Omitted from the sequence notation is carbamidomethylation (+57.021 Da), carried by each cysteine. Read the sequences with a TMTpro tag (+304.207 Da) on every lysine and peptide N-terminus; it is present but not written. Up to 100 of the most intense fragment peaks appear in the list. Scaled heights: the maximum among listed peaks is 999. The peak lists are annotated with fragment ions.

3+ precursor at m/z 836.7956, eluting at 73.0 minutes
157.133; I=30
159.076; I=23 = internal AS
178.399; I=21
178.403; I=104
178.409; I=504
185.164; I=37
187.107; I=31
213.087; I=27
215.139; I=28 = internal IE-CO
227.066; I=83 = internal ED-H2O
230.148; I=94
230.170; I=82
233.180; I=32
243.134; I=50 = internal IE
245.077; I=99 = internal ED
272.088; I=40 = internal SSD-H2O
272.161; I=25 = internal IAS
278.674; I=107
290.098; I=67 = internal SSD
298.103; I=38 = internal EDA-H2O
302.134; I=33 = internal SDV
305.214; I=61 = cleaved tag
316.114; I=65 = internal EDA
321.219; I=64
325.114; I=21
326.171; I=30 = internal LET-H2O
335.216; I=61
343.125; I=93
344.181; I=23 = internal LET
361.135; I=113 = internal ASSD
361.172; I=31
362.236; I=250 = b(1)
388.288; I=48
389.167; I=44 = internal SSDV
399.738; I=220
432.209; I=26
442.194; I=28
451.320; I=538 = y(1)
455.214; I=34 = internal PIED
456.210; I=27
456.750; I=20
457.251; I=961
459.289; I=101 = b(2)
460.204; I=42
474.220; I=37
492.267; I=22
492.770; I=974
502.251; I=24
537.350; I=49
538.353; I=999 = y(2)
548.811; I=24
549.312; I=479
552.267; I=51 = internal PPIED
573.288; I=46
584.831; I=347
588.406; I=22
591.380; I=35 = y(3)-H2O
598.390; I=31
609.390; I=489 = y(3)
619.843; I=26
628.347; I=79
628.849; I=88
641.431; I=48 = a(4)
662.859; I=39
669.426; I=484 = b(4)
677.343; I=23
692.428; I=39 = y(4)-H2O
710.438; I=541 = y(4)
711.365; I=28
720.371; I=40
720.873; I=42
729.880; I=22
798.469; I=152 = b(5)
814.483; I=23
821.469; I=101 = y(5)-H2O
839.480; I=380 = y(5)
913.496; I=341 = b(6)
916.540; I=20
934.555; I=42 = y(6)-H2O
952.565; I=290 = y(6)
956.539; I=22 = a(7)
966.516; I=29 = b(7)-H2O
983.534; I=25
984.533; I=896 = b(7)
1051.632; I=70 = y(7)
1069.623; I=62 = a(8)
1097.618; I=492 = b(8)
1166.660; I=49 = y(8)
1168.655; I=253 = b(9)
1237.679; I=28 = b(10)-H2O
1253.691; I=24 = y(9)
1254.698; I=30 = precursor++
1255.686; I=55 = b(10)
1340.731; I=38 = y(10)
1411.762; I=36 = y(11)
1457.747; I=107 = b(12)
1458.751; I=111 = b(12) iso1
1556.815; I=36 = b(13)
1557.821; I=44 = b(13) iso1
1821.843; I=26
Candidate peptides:
1. GPPIEDAIASSDVLETASK, probability 99%
Modifications: only the fixed ones | Molecular formula: C97[13C]14H184N22[15N]4O38 | Mass error: +1.3 ppm | Intensity explained: 61% | Backbone bonds with an ion: 17 of 18 | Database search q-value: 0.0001 | Residues the ladder does not order: P3-I4

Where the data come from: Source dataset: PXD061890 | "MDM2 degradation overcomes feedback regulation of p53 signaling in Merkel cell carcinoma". Taxonomy: Homo sapiens. Digestion protease: trypsin. Recorded with HCD fragmentation (instrument: Orbitrap Fusion Lumos).